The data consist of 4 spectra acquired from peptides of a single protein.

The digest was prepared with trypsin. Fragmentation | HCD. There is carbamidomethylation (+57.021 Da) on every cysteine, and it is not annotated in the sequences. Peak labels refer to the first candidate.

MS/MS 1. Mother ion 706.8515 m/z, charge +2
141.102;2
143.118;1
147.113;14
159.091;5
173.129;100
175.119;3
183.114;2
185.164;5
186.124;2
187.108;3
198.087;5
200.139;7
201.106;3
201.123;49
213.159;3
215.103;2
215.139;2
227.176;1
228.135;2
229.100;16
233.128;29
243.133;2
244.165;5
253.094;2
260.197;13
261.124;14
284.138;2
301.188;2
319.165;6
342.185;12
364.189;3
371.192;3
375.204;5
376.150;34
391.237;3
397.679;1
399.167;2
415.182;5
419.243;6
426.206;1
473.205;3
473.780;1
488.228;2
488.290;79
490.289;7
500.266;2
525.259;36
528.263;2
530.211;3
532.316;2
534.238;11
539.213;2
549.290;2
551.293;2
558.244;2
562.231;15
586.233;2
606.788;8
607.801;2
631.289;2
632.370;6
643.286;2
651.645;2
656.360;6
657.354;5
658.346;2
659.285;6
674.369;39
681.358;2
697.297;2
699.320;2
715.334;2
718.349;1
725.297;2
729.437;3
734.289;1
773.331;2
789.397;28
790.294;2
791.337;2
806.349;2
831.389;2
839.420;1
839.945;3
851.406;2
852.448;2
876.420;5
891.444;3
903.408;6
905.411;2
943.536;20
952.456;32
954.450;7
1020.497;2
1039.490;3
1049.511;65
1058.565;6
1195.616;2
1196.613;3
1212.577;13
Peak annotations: 147.113: y1, 260.197: y2, 391.237: y3, 488.290: y4, 674.369: y5, 789.397: y6, 952.456: y7, 1049.511: y8, 525.259: y8^2+, 1212.577: y9, 606.788: y9^2+, 201.123: b2, 364.189: b3, 183.114: b2-H2O, 173.129: a2, 201.106: int PM-CO, 229.100: int PM, 233.128: int YP-CO, 261.124: int YP, 284.138: int WP, 342.185: int PMI, 376.150: int PYD, 399.167: int DWP, 415.182: int WPM, 528.263: int WPMI, 530.211: int DWPM, 539.213: int YPYD, 562.231: int PYDW, 659.285: int PYDWP, 159.091: Imm-W
Rank 1: SIYPYDWPMIK - secure

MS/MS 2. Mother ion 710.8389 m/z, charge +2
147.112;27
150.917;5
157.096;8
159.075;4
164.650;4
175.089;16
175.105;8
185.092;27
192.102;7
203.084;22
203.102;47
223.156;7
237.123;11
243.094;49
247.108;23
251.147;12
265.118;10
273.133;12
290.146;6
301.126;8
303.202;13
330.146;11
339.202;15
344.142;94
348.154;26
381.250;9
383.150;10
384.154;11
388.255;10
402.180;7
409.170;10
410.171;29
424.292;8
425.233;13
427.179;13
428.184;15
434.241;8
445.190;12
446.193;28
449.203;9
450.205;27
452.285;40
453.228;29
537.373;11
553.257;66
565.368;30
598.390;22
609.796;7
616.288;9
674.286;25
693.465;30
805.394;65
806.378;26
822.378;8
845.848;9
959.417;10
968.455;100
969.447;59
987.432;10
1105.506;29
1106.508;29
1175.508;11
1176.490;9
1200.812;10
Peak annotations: 147.112: y1, 303.202: y3, 434.241: y4, 805.394: y8, 968.455: y9, 1105.506: y10, 553.257: y10^2+, 609.796: y11^2+, 203.084: b2, 453.228: b4, 616.288: b5, 987.432: b9, 1175.508: b11, 175.089: a2, 425.233: a4, 402.180: int NMGV, 1106.508: y10 M+1
Rank 1: MALHYGEANMGVK - secure

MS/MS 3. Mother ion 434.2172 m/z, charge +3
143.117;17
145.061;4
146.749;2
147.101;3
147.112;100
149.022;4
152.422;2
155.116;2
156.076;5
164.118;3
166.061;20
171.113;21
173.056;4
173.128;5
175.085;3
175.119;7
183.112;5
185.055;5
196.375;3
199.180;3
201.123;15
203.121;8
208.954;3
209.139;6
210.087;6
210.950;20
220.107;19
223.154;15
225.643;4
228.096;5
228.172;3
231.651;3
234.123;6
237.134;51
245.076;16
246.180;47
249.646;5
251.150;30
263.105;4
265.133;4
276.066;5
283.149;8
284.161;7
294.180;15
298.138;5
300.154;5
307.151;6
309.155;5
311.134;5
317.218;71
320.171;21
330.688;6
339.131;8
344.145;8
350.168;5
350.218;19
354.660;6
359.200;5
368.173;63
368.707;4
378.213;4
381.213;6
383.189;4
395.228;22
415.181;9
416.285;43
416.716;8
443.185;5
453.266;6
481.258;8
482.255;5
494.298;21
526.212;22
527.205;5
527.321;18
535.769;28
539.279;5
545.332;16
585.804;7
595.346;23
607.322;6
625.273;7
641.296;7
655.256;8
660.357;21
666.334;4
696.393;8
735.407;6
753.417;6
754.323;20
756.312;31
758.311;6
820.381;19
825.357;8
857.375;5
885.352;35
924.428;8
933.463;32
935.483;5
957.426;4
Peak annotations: 147.112: y1, 246.180: y2, 317.218: y3, 416.285: y4, 545.332: y5, 660.357: y6, 330.688: y6^2+, 820.381: y7, 933.463: y8, 535.769: y9^2+, 368.173: b3, 481.258: b4, 641.296: b5, 756.312: b6, 885.352: b7, 443.185: b7^2+, 228.172: y2-H2O, 527.321: y5-H2O, 350.168: b3-H2O, 203.121: a2, 453.266: a4, 143.117: int VA-CO, 171.113: int VA, 209.139: int VH-CO, 223.154: int HL-CO, 237.134: int VH, 245.076: int DE, 251.150: int HL, 276.066: int CD, 300.154: int EVA, 344.145: int DEV, 350.218: int VHL, 415.181: int DEVA
Rank 1: MVHLCDEVAVK - secure

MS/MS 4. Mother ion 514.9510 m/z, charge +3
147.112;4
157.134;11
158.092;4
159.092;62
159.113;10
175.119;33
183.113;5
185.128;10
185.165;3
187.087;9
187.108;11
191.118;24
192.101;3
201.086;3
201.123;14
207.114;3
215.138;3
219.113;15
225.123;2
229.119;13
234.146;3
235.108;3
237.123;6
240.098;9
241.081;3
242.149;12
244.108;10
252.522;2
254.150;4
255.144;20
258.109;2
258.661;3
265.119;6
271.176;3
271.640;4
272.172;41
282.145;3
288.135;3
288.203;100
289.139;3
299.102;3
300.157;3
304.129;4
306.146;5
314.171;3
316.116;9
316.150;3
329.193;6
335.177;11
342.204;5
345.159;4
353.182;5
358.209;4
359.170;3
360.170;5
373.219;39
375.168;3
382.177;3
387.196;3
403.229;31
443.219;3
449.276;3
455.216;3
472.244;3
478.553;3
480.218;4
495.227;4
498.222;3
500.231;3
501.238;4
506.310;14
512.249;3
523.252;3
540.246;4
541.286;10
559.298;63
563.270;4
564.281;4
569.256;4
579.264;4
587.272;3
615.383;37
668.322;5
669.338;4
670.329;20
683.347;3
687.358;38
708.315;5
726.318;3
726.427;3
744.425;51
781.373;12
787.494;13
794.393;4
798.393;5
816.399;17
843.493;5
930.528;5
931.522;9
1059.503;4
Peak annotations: 175.119: y1, 288.203: y2, 403.229: y3, 258.661: y4^2+, 615.383: y5, 744.425: y6, 843.493: y7, 930.528: y8, 185.128: b2, 314.171: b3, 443.219: b4, 500.231: b5, 158.092: y1-NH3, 271.176: y2-NH3, 157.134: a2, 472.244: a5, 282.145: int EGI-H2O, 300.157: int EGI, 316.116: int EEG, 316.150: int SVE, 342.204: int EVI
Rank 1: LAEEGISVEVIDLR - secure
Further peaks fit a co-eluting peptide: FAYTGWEQWTPR (3+, m/z 514.58): 219.113: b2, 272.172: y2, 373.219: y3, 382.177: b3, 540.246: b5, 559.298: y4, 687.358: y5, 816.399: y6, 1059.503: y8

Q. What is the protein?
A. 3-methyl-2-oxobutanoate dehydrogenase (2-methylpropanoyl-transferring) (B9G79_13730, A0A1Z3NAU4, Bdellovibrio bacteriovorus).

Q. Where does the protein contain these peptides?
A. MALHYGEANMGVK (10-22), MVHLCDEVAVK (235-245), LAEEGISVEVIDLR (246-259), SIYPYDWPMIK (260-270).

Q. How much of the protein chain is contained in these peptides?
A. Sequence coverage: 49/351 residues, 14%.